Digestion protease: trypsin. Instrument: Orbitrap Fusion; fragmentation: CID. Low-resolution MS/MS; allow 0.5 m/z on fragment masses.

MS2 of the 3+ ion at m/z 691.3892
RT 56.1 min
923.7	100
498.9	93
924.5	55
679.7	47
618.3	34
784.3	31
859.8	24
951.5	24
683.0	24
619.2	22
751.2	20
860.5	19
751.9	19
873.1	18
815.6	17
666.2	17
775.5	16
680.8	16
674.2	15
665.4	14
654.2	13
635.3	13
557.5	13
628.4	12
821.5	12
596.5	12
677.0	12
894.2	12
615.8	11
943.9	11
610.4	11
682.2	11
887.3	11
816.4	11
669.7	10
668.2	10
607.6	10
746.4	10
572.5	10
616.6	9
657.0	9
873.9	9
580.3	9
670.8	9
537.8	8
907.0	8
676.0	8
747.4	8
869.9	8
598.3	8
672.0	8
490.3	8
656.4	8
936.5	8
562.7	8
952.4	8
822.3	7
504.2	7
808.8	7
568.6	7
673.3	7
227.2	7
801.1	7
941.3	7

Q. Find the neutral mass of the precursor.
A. Mass (neutral) 2071.146 Da, computed as (m/z − 1.00728) × 3.

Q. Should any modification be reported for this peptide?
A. No modifications to list.

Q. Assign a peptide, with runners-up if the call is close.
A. LLTDQDGAVSIVLGQHHIR
Estimated confidence: 99%

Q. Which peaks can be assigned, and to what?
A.
227.2 b2
557.5 b11 2+
580.3 y10 2+
656.4 y12-H2O 2+
665.4 y12 2+
668.2 b6-H2O
683.0 b14-H2O 2+
751.9 y14 2+
815.6 y15 2+ or b16-H2O 2+
860.5 y7
873.1 y16 2+
923.7 y17 2+